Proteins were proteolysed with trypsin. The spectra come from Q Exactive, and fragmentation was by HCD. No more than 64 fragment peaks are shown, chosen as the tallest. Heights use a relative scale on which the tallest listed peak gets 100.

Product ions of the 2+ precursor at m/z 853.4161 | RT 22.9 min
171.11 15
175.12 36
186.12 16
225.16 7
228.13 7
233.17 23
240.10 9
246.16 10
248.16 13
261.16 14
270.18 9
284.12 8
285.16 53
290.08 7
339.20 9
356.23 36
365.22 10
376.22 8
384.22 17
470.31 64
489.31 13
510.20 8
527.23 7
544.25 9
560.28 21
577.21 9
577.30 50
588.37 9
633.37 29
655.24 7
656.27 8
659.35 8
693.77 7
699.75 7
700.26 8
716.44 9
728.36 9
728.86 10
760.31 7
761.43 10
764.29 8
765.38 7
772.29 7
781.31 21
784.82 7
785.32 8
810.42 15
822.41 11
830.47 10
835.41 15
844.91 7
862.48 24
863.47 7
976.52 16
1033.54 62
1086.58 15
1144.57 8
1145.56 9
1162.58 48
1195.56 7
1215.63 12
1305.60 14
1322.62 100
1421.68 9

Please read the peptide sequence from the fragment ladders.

The precursor has m/z 853.4161 and charge 2+, which gives a neutral mass of 1704.818 Da.

The y-ion series, read from the C-terminus, with a start of 19.018 (water plus a proton):
y1 175.12: +156.10 = R
y ion 470.31: +295.19 = residues not identified by this step
y ion 633.37: +163.06 = Y
y ion 761.43: +128.06 = Q
y ion 862.48: +101.05 = T
y ion 976.52: +114.04 = N
y ion 1033.54: +57.02 = G
y ion 1162.58: +129.04 = E
y ion 1322.62: +160.04 = C(+57.02)
y ion 1421.68: +99.06 = V
Gap from the last y ion to MH+: 284.14 = a gap (could be F + H, or Q + R, in either order)

The b-ion series, read from the N-terminus, with a start of 1.007 (one proton):
b2 171.11: +170.10 = a gap (could be A + V, or G + L/I, in either order)
b3 285.16: +114.05 = N
b4 384.22: +99.06 = V
b5 544.25: +160.03 = C(+57.02)

These steps get as far as {170.10}NVC[Carbamidomethyl]EGNTQY{295.19}R, leaving the gaps open.

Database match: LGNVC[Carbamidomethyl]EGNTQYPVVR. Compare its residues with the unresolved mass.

170.10 Da is LG, whose residues add up to 170.106.
295.19 Da is PVV, whose residues add up to 295.190.
Total: 1704.825 Da calculated, 1704.818 Da from the precursor.

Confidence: confident, 99%
Ion assignments: 175.12 y1, 470.31 y4, 633.37 y5, 761.43 y6, 862.48 y7, 976.52 y8, 1033.54 y9, 1162.58 y10, 1322.62 y11, 1421.68 y12, 171.11 b2, 285.16 b3, 384.22 b4, 544.25 b5, 356.23 y3-NH3, 1144.57 y10-H2O, 1145.56 y10-NH3, 1305.60 y11-NH3, 527.23 b5-NH3, 656.27 b6-NH3, 844.91 parent-NH3++, 290.08 internal C[Carbamidomethyl]E